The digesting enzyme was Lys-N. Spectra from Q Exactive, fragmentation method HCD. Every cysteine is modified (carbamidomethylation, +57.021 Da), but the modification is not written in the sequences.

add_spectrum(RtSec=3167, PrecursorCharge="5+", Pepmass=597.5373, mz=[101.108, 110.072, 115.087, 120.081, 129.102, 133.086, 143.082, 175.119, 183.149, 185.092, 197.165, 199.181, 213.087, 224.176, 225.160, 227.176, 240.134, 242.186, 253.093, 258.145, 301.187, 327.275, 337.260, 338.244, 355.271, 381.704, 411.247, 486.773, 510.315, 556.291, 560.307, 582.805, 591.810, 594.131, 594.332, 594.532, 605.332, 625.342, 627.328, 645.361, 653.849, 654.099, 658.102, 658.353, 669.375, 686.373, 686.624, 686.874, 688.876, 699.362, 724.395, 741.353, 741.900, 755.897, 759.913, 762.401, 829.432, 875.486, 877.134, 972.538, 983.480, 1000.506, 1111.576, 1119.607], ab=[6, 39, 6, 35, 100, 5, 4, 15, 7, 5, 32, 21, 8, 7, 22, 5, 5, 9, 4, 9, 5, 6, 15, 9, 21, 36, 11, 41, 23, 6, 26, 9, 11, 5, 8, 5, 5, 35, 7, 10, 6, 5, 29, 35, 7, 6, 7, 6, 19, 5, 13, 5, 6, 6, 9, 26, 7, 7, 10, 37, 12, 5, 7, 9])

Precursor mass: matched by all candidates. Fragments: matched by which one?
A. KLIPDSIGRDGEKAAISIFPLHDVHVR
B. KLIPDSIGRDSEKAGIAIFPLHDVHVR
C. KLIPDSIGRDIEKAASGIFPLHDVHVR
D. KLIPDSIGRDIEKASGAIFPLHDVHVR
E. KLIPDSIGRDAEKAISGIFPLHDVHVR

Best fit: C
A count of matched b and y ions gives 14 for A, 14 for B, 19 for C, 17 for D and 16 for E.

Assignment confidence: 99%
Marked peaks: {"y8++": 486.773, "immonium H": 110.072, "y8+": 972.538, "y6++": 381.704, "immonium F": 120.081, "y5+": 625.342, "y6+": 762.401, "y9++": 560.307, "y4+": 510.315, "b2-NH3+": 225.160, "b3+": 355.271, "LI-CO internal": 199.181, "y12++": 688.876, "b3-H2O+": 337.260, "y1+": 175.119, "y13++": 724.395, "y3+": 411.247, "y24+++": 877.134, "y11++": 645.361, "b2+": 242.186, "y9+": 1119.607, "y14++": 759.913, "EK internal": 258.145, "b3-NH3+": 338.244, "precursor-NH3^5 13C": 594.332, "PD internal": 213.087, "y7+": 875.486, "b2-H2O+": 224.176, "b12++": 669.375, "a1+": 101.108, "a3+": 327.275, "AA-CO internal": 115.087, "PD-CO internal": 185.092, "LI internal": 227.176, "PLHDVH internal": 699.362, "precursor-NH3^5": 594.131, "precursor-NH3^5 13C2": 594.532, "EK-H2O internal": 240.134, "AA internal": 143.082, "HD internal": 253.093}